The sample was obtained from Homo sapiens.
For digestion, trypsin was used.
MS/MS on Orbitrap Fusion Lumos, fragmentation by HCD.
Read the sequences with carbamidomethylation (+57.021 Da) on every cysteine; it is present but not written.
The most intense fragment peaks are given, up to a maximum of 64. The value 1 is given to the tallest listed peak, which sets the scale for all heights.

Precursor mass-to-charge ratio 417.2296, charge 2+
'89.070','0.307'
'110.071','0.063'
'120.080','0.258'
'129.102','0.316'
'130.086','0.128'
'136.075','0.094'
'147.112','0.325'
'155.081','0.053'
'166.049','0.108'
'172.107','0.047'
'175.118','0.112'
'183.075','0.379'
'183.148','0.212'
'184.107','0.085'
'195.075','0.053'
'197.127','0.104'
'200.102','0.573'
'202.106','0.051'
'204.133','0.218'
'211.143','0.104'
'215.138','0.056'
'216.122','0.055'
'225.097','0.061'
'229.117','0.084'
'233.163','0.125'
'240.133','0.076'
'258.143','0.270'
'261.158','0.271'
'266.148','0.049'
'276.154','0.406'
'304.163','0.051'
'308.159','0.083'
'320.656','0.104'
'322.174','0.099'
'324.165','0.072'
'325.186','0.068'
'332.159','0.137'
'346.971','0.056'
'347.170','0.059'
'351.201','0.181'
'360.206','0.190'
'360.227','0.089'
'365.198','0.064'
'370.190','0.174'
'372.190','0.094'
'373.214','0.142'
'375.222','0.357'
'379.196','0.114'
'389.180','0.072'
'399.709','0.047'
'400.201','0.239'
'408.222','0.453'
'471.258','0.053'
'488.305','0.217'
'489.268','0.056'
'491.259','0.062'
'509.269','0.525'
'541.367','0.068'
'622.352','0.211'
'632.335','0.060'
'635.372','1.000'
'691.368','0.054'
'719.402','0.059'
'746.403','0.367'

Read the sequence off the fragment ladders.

Precursor: m/z 417.2296; charge: 2+; neutral mass: 832.445 Da.

Reading from the C-terminal end, the y series starts at water plus a proton (19.018):
y1 147.112: +128.094 = K
y2 204.133: +57.021 = G
y3 351.201: +147.068 = F
y4 408.222: +57.021 = G
y5 509.269: +101.047 = T
y6 622.352: +113.083 = L/I
y7 719.402: +97.050 = P
MH+ minus the last y ion: 114.05 = N

The match is the peptide NPITGFGK. Its calculated mass is 832.444 Da. These steps cannot tell L from I.

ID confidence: 99%
Annotation: {"509.269": "y5", "408.222": "y4", "147.112": "y1", "129.102": "y1-18", "120.080": "immonium F", "204.133": "y2", "622.352": "y6", "360.206": "y7^2+", "351.201": "y3", "130.086": "y1-17", "184.107": "a2", "308.159": "b3-17", "325.186": "b3", "491.259": "y5-18", "719.402": "y7", "195.075": "b2-17"}
Apparently also in the isolation window: AQFLVEK, 2+, precursor 417.74. Ions: b2 200.102, y2 276.154, b3 347.170, y3 375.222, y4 488.305, y5 635.372